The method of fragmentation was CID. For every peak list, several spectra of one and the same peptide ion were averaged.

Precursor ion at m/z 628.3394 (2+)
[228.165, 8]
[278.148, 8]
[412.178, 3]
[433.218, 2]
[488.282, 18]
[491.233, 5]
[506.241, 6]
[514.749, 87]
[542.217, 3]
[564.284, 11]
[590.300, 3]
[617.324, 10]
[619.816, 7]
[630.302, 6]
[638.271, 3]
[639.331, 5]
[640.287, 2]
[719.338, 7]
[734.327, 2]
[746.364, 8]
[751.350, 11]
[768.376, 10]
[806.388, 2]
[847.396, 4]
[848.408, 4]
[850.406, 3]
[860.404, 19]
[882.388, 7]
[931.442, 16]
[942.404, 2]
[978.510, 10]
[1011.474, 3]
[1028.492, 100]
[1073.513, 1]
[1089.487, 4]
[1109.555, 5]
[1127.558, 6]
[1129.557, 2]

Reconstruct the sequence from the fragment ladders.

Precursor record: m/z 628.3394 | charge 2+ | neutral mass 1254.664 Da.

y-ion ladder, read starting at the C-terminus, from H2O plus a proton (19.018):
y2 278.148: +259.130 = a gap, perhaps C + R, or K + M
y4 488.282: +210.134 = a gap, perhaps L/I + P
y5 617.324: +129.042 = E
y6 746.364: +129.040 = E
y7 860.404: +114.040 = N
y8 931.442: +71.038 = A
y9 1028.492: +97.050 = P
y10 1127.558: +99.066 = V
The last y ion falls 128.11 short of MH+, which corresponds to K

The b-ion series, read from the N-terminus, with a start of 1.007 (one proton):
b2 228.165: +227.158 = a gap, perhaps A + R, or K + V
b ion 639.331: +411.166 = an unresolved gap
b ion 768.376: +129.045 = E
b ion 978.510: +210.134 = a gap, perhaps L/I + P
b ion 1109.555: +131.045 = M
Last b ion to whole peptide (MH+, less water): 128.11 = K

Reading, N- to C-terminus: KVPANEE(210.134 Da)MK (unresolved stretches are given as masses).

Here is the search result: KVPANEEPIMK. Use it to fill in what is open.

210.134 = PI (calculated 210.137)
Its calculated mass is 1254.664 Da, and the precursor gives 1254.664.

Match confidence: 99%
Peak annotations: [(228.165, "b2"), (278.148, "y2"), (412.178, "int(PANE)"), (433.218, "b8²⁺"), (488.282, "y4"), (506.241, "y9-NH3²⁺"), (514.749, "y9²⁺"), (564.284, "y10²⁺"), (617.324, "y5"), (619.816, "precursor-NH3²⁺"), (638.271, "int(PANEEP)"), (639.331, "b6"), (746.364, "y6"), (751.350, "b7-NH3"), (768.376, "b7"), (848.408, "b8-NH3"), (860.404, "y7"), (931.442, "y8"), (978.510, "b9"), (1011.474, "y9-NH3"), (1028.492, "y9"), (1109.555, "b10"), (1127.558, "y10")]